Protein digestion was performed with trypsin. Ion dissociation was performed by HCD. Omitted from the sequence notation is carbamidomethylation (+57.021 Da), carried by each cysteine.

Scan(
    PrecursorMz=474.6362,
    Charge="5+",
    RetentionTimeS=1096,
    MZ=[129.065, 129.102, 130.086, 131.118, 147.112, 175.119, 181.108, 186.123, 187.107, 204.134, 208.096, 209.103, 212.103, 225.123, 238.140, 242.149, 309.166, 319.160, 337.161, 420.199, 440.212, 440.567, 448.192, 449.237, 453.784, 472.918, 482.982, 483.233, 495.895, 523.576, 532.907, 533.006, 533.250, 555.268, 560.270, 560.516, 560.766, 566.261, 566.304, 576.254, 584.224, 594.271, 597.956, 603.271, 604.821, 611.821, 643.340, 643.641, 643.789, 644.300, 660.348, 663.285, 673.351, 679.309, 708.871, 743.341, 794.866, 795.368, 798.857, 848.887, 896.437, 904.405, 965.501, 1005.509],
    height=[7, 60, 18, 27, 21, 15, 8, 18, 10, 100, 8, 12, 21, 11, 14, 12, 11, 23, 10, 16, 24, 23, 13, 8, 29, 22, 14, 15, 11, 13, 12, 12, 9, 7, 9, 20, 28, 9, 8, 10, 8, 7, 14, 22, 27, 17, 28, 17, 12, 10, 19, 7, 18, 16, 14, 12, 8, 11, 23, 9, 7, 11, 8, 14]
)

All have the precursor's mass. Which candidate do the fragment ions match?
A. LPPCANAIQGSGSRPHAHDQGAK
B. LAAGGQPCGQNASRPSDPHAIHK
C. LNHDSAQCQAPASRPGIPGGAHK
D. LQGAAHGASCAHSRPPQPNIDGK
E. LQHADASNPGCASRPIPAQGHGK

D fits best.

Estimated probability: 0.99
Marked peaks: 129.102 (y1-H2O), 130.086 (y1-NH3), 147.112 (y1), 186.123 (y2-H2O), 187.107 (y2-NH3), 204.134 (y2), 225.123 (b2-NH3), 242.149 (b2), 319.160 (y3), 337.161 (internal GAAH), 440.212 (internal PNID), 449.237 (y12+++), 472.918 (y13+++), 555.268 (y15+++), 597.956 (y17+++), 604.821 (y11++), 643.340 (y6), 643.641 (y18+++), 673.351 (y12++), 708.871 (y13++), 896.437 (y17++), 965.501 (y9)